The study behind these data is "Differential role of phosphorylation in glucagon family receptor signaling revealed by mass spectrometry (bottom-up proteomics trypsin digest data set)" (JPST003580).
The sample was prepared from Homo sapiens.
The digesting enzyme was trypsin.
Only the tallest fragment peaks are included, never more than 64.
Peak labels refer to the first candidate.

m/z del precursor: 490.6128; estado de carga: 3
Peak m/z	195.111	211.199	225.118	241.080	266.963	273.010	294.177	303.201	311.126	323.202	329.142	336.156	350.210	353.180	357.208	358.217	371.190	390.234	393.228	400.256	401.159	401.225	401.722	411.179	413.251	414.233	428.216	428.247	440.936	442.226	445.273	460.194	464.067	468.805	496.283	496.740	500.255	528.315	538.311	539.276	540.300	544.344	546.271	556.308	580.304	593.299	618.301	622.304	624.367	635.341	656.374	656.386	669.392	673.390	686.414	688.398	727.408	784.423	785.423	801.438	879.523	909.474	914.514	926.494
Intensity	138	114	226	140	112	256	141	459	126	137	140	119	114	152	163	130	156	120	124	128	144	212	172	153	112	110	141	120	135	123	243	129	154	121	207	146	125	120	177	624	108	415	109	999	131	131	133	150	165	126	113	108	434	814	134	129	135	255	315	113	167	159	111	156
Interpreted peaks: none made
Sequence: unassigned